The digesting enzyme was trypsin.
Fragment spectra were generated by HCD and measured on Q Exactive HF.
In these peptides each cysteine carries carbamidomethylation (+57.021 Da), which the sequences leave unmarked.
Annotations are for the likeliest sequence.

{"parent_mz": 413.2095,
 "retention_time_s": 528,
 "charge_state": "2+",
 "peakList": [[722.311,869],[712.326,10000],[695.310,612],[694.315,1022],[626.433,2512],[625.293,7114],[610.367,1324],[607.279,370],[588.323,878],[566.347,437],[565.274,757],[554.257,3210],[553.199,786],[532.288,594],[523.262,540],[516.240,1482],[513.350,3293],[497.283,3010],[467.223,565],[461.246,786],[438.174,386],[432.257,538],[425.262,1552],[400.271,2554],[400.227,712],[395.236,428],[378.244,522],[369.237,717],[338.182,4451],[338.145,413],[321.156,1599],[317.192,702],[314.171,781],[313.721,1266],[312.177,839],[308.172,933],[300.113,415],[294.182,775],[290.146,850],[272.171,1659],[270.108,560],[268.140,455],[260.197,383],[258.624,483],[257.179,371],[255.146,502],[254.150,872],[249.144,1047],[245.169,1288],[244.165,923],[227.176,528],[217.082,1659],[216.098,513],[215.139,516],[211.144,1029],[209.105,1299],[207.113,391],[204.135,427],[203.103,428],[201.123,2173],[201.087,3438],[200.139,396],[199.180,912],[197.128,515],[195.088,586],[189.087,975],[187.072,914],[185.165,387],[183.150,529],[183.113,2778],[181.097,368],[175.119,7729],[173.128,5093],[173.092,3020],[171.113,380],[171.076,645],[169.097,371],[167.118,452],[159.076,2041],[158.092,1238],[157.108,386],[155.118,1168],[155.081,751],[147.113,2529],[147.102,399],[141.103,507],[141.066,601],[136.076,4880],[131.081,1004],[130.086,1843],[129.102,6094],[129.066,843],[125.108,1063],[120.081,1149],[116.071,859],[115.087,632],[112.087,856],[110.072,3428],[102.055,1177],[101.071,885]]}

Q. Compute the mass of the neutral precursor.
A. Neutral mass: 824.404 Da; formula: (m/z − 1.00728) × 2.

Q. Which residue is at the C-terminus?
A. The residue is arginine (R).

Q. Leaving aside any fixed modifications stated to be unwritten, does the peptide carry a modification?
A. No reportable modification.

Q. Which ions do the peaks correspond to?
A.
* 175.12 = y1 +R
* 338.18 = y2 +Y
* 467.22 = y3 +E
* 554.26 = y4 +S
* 625.29 = y5 +A
* 712.33 = y6 +S
* 201.12 = b2 +LS
* 157.11 = y1-H2O
* 158.09 = y1-NH3
* 321.16 = y2-NH3
* 607.28 = y5-H2O
* 694.32 = y6-H2O
* 183.11 = b2-H2O
* 254.15 = b3-H2O
* 173.13 = a2
* 244.17 = a3
* 102.06 = immonium E
* 112.09 = immonium R-NH3
* 136.08 = immonium Y

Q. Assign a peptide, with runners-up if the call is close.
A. LSASEYR
Match probability: 0.99

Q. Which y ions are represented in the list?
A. y1, y2, y3, y4, y5 and y6.

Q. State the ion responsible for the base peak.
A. m/z 712.326 = y6; the last 6 residues (SASEYR), charge 1+.

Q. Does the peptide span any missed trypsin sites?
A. None were missed.